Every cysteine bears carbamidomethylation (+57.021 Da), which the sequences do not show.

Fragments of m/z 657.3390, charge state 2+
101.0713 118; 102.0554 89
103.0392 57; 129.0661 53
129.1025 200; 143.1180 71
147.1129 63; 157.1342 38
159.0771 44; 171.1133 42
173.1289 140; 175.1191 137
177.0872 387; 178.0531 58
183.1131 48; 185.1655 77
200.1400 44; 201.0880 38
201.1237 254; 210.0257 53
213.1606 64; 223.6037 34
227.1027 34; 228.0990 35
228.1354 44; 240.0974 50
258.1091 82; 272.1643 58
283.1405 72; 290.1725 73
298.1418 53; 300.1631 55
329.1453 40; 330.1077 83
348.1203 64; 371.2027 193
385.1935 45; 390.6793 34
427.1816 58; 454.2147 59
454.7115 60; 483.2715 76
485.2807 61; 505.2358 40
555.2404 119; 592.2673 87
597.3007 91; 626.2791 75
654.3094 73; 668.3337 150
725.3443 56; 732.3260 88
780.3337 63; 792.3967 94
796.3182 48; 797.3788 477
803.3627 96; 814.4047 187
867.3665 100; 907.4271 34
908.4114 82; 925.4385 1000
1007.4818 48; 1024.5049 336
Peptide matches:
#1 NGKAPEAEQVLSA: almost certain, 99%
Molecular formula: C55H92N16O21
Monoisotopic mass: 1312.6623 Da
Mass error: +0.9 ppm
Share of listed intensity explained: 69%
Backbone bonds with an ion: 8 of 12
Neutral mass: 1312.663 Da
Peptide ends: one end was not made by the enzyme
Stretches of unproven order: N1-K3, P5-E6, S12-A13
Peak identities: 177.09 y2, 290.17 y3, 300.16 b3, 371.20 b4, 597.30 b6, 668.33 b7, 797.38 b8, 925.44 b9, 1024.50 b10, 159.08 y2-H2O, 272.16 y3-H2O, 283.14 b3-NH3, 390.68 b8-NH3^2, 907.43 b9-H2O, 908.41 b9-NH3, 454.21 b9-H2O^2, 454.71 b9-NH3^2, 1007.48 b10-NH3, 173.13 int LS-CO, 183.11 int LS-H2O, 185.17 int VL-CO, 200.14 int KA, 201.09 int EA, 201.12 int LS, 213.16 int VL, 227.10 int PE, 228.14 int QV, 240.10 int EQ-H2O, 258.11 int EQ, 298.14 int APE, 329.15 int AEQ, 427.18 int PEAE, 555.24 int PEAEQ, 654.31 int PEAEQV, 101.07 Imm-Q, 102.06 Imm-E

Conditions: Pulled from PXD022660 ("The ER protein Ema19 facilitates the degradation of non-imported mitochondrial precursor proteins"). Species listed for the study: Chlamydomonas reinhardtii and Saccharomyces cerevisiae. Recorded for this sample: material: cell lysate; medium: full medium with 2% glucose; extract: GFP-Trap co-immunoprecipitation, on-bead tryptic digest. Digestion of the proteins employed trypsin. Spectra from Q Exactive HF. Multiply charged fragments may be listed at their singly charged m/z, since the data were charge-deconvoluted.